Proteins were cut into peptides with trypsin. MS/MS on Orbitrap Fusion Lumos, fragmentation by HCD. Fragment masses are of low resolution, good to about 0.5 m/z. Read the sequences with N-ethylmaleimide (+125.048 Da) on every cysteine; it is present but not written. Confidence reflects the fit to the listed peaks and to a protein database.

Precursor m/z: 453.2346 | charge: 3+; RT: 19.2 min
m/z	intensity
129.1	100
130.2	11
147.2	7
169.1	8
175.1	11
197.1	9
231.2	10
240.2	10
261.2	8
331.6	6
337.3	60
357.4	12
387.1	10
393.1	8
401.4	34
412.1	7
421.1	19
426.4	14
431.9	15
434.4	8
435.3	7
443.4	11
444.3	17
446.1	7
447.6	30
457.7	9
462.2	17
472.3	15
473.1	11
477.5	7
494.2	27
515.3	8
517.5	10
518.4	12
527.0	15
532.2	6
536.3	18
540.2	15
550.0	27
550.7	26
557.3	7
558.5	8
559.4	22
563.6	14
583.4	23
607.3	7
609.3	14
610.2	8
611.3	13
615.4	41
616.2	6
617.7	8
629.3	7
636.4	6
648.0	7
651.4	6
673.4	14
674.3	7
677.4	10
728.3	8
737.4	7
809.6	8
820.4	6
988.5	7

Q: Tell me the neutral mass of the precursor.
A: Applying (m/z − 1.00728) × 3 yields 1356.682 Da.

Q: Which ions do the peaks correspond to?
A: 175.1 -> y1, 421.1 -> y3, 536.3 -> y4, 673.4 -> y5, 337.3 -> y5++, 401.4 -> y6++, 494.2 -> y8++, 615.4 -> y10++, 557.3 -> b5, 583.4 -> b10-H2O++, 447.6 -> parent-H2O+++, 674.3 -> y5 isotope

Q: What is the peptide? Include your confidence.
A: KIEGEKHDM[Oxidation]VR
Match confidence: near certain, 99%